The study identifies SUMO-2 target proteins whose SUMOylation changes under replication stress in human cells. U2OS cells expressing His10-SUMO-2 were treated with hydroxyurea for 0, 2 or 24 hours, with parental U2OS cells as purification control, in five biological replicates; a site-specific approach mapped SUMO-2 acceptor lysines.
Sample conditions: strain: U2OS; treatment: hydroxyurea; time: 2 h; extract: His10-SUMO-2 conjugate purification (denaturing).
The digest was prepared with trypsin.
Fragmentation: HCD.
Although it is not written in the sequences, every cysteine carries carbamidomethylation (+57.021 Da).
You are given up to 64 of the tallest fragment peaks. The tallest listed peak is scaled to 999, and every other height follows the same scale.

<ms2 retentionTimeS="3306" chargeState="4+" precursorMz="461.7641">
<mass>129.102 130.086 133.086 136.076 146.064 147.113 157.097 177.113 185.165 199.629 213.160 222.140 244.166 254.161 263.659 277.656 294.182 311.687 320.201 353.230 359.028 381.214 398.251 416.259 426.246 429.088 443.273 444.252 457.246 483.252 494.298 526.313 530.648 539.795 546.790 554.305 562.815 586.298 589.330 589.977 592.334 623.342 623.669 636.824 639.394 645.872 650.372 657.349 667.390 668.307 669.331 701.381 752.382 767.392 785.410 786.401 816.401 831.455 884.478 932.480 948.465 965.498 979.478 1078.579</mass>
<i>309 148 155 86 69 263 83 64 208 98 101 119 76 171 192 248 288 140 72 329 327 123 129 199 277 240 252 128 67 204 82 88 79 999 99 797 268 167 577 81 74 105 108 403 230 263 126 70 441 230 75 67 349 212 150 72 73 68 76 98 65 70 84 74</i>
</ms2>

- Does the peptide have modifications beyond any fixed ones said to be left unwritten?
  The answer is no.

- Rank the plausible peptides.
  {"PRTAQLVLQRMQQFK": "99%"}

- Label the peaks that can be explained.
  y1-18 129.102, y1-17 130.086, y1 147.113, int LV-28 185.165, int LV 213.160, b2 254.161, b5^2+ 277.656, y2 294.182, a4 398.251, b4 426.246, y7^2+ 483.252, a5 526.313, y8^2+ 539.795, b5 554.305, y9^2+ 589.330, a6 639.394, y10^2+ 645.872, b6 667.390, y11-17^2+ 701.381, y7-17 948.465, y7 965.498, y8 1078.579

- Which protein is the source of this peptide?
  Structure-specific endonuclease subunit SLX4 (SLX4, Q8IY92), residues 203 to 217.

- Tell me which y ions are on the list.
  y1, y2, y7, y8, y9 and y10.